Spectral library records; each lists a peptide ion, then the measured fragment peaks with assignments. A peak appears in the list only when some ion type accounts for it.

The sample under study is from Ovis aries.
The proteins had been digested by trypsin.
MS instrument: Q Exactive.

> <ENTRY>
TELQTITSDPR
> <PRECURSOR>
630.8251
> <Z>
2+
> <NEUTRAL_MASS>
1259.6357
peak	m/z	Abund	Ion
1	101.071	12	immonium Q
2	102.056	11	immonium E
3	112.087	10	immonium R-NH3
4	158.093	10	y1-NH3
5	175.119	76	y1
6	203.103	12	a2
7	231.097	30	b2
8	255.146	4	y2-NH3
9	272.172	100	y2
10	575.278	3	y5
11	789.409	13	y7
12	917.469	5	y8
Posterior probability: 99%

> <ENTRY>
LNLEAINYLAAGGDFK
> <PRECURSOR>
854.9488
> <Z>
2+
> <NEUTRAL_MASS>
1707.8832
peak	m/z	Abund	Ion
1	129.102	8	y1-H2O
2	130.086	4	y1-NH3
3	136.076	5	immonium Y
4	147.113	8	y1
5	157.133	4	int. AI-CO
6	185.129	4	int. AI
7	200.139	16	a2
8	201.087	4	int. EA
9	211.108	16	b2-NH3
10	215.139	5	int. LE-CO
11	228.134	100	b2
12	243.134	16	int. LE
13	250.119	3	int. NY-CO
14	276.170	4	y2-H2O
15	278.113	7	int. NY
16	294.181	30	y2
17	299.172	9	int. AIN
18	301.115	6	int. AGGD
19	314.171	18	int. LEA
20	324.192	4	b3-NH3
21	341.218	17	b3
22	357.177	13	int. NLE
23	391.197	19	y3-H2O
24	409.206	6	y3
25	428.215	17	int. NLEA
26	453.233	6	b4-NH3
27	462.235	12	y9-H2O 2+
28	466.231	11	y4
29	470.261	5	b4
30	513.307	3	a5
31	523.249	33	y5
32	541.297	9	b5
33	594.288	52	y6
34	648.298	3	y7-NH3
35	665.325	59	y7
36	778.410	40	y8
37	941.472	32	y9
38	1038.494	10	y10-NH3
39	1055.516	61	y10
40	1168.599	36	y11
41	1239.637	37	y12
42	1368.677	17	y13
43	1481.768	7	y14
Posterior probability: 99%